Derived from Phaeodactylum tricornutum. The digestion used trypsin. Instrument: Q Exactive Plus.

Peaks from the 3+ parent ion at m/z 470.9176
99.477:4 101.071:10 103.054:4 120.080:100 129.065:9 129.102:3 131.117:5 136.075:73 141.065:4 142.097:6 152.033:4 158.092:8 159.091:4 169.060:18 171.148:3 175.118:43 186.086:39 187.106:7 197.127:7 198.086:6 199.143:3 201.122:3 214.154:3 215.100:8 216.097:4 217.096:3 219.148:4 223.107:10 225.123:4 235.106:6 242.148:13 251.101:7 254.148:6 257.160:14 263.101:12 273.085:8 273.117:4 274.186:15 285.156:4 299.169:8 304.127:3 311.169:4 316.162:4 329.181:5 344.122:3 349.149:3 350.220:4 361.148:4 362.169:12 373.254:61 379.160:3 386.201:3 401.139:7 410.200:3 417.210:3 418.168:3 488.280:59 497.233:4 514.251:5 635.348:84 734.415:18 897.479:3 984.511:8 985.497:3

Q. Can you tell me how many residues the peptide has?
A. 12 amino acid residues.

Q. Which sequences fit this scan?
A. GQIQSYVFDVVR
ID confidence: high
Not ruled out: none

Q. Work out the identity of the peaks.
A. imm(Q) = 101.071, imm(F) = 120.080, imm(Y) = 136.075, a2 = 158.092, b2-NH3 = 169.060, VV-CO internal = 171.148, y1 = 175.118, b2 = 186.086, DV-CO internal = 187.106, QS-H2O internal = 198.086, VV internal = 199.143, QI-CO internal = 214.154, DV internal = 215.100, QS internal = 216.097, SY-CO internal = 223.107, FD-CO internal = 235.106, QI internal = 242.148, SY internal = 251.101, y2-NH3 = 257.160, FD internal = 263.101, y2 = 274.186, b3 = 299.169, IQS-H2O internal = 311.169, IQS internal = 329.181, QSY-H2O internal = 361.148, VFD internal = 362.169, y3 = 373.254, QSY internal = 379.160, b4-NH3 = 410.200, y4 = 488.280, b5-NH3 = 497.233, y5 = 635.348, y6 = 734.415, y7 = 897.479, y8 = 984.511

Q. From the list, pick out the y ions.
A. y1, y2, y3, y4, y5, y6, y7 and y8.